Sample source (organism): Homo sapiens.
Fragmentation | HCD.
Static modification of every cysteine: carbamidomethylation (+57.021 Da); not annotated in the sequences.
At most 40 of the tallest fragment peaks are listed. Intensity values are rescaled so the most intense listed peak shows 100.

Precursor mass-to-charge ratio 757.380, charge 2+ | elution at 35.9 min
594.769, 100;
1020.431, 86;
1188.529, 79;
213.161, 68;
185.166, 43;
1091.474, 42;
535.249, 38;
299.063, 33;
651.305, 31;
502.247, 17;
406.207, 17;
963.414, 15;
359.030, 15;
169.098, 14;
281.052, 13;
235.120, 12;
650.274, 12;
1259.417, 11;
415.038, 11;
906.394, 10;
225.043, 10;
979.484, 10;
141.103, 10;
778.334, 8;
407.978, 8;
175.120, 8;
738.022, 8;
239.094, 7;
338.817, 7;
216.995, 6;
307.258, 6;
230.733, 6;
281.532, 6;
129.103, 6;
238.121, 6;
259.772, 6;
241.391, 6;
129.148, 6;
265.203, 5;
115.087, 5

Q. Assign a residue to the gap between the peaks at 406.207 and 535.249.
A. The step is 129.042; glutamate (E) has residue mass 129.043 and matches it.

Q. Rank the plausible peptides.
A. LVLPAGGGAQDESGSR
Confidence: 90%
Other candidates: -

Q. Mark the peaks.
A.
175.120 y1+
406.207 y4+
535.249 y5+
650.274 y6+
778.334 y7+
906.394 y9+
963.414 y10+
1020.431 y11+
1091.474 y12+
1188.529 y13+
594.769 y13++
651.305 y14++
213.161 b2+
185.166 a2+
141.103 PA-CO internal
169.098 PA internal

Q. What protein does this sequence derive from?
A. PWWP domain-containing DNA repair factor 3A (PWWP3A, Q2TAK8), residues 190 to 205.

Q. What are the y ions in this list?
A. y1, y4, y5, y6, y7, y9, y10, y11, y12, y13 and y14.

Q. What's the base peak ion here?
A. The identity of the m/z 594.769 peak is y13++: the last 13 residues (PAGGGAQDESGSR), charge 2+.

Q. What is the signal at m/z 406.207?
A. For m/z 406.207, the assignment is y4+: the last 4 residues (SGSR), charge 1+.